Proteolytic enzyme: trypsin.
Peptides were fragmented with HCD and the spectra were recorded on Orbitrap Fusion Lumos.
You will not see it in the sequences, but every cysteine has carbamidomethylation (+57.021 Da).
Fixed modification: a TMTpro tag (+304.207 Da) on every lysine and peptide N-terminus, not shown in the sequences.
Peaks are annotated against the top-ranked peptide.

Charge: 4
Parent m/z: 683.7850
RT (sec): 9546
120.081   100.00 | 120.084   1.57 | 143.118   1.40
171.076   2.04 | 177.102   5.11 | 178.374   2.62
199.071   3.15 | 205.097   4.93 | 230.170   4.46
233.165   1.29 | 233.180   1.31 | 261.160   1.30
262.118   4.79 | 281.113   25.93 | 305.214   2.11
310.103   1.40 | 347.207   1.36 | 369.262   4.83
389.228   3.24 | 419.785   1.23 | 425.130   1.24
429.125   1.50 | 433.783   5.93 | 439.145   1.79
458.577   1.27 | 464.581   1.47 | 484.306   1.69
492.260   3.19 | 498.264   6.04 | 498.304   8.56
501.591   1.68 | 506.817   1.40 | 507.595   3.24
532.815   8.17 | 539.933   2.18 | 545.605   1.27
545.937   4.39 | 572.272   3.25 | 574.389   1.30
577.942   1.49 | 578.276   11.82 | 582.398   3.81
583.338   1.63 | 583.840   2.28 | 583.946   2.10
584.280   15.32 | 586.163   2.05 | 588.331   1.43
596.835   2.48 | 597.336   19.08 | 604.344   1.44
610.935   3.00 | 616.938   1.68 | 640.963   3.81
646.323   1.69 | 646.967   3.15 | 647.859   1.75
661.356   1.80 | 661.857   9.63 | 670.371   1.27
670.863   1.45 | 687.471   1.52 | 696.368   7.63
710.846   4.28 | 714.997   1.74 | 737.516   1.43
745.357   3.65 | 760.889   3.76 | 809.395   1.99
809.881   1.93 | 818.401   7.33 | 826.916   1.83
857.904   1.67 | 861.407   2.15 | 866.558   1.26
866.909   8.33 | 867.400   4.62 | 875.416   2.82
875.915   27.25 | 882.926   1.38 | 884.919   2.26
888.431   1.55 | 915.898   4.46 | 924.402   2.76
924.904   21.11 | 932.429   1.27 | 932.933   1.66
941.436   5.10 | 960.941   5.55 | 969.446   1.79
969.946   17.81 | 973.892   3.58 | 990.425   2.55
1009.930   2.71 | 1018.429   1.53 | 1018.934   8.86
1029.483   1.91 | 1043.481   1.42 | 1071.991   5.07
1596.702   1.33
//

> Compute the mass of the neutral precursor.
Subtract 1.00728 from the m/z and multiply the result by 4: 2731.111 Da.

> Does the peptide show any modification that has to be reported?
The answer is yes: phosphorylation on S4 and phosphorylation on S7.

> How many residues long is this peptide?
17 residues.

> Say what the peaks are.
y2 +FD (281.11), b1 +K (737.52), b1²⁺ (369.26), b2 +E (866.56), b2²⁺ (433.78), b3²⁺ +E (498.30), b5²⁺ +S(ph)E (646.32), b6²⁺ +E (710.85), b10²⁺ (973.89), b4-H3PO4²⁺ (532.82), b5-H3PO4²⁺ (597.34), b6-H3PO4²⁺ (661.86), b7-H3PO4²⁺ (745.36), b8-H3PO4²⁺ (809.88), b10-H3PO4²⁺ (924.90), b11-H3PO4²⁺ (990.43), b12-H3PO4²⁺ (1018.93), int GF-CO (177.10), int GF (205.10), int LF-CO (233.17), int LF (261.16), int GFG (262.12), immonium F (120.08), whole tag (305.21)

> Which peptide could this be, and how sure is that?
1) KEES(ph)EES(ph)EDDMGFGLFD, probability 0.99

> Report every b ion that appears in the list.
b1, b2, b3, b5, b6 and b10.

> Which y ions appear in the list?
y2.